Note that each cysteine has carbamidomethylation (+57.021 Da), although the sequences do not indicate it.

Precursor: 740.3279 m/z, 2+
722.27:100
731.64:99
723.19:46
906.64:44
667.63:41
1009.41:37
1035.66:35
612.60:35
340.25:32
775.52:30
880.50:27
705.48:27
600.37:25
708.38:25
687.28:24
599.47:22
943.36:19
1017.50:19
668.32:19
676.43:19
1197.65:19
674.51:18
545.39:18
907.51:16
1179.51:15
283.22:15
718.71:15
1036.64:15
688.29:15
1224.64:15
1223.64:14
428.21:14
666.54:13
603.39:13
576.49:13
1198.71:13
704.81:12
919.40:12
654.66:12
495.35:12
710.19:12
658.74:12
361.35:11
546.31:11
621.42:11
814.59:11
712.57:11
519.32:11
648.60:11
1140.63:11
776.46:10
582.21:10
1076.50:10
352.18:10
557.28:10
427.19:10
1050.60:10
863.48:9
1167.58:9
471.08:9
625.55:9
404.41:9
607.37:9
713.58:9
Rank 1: unassigned

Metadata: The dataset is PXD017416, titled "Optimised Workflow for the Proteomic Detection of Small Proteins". In terms of species, the sample is from Bacillus subtilis subsp. subtilis str. 168. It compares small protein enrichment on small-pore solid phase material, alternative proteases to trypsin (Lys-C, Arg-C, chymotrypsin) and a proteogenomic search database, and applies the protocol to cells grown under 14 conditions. Conditions of this sample: strain: 168 trp+; material: cells; extract: trypsin digest; method: LTQ Orbitrap Elite, CID. The sample was digested using trypsin. Acquired with CID fragmentation. Fragment masses are of low resolution, good to about 0.5 m/z.